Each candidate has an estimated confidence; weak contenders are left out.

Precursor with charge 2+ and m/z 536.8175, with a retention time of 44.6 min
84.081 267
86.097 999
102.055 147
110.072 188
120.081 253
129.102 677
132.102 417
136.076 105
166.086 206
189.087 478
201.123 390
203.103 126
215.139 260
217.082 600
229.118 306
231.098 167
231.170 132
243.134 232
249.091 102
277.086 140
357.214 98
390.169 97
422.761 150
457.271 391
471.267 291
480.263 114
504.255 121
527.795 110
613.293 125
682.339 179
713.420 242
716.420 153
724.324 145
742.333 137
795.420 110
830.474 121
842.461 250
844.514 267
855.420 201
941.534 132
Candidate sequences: {"VEKLKDEVL": "very high"}
Modifications: none
Chemical formula: C48H85N11O16
Explained intensity: 44%
Protein's organism: Homo sapiens
Measured neutral mass: 1071.620 Da
Residues the ladder does not order: V1-E2, L4-D6
Ions assigned:
132.102 y1
231.170 y2
716.420 y6
844.514 y7
422.761 y7++
229.118 b2
357.214 b3
713.420 b6
842.461 b7
941.534 b8
471.267 b8++
201.123 a2
84.081 immonium K-NH3
86.097 immonium L/I
102.055 immonium E

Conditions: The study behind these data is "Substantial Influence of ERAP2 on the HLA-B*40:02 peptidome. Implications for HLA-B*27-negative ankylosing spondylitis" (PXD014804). The sample material stems from Homo sapiens. The sample: strain: HMy2.C1R transfected with HLA-B*40:02; material: B lymphoblastoid cells; extract: HLA class I-bound peptides (W6/32 immunoaffinity, acid elution). Protease digestion: not performed. The spectra come from Q Exactive, and fragmentation was by HCD.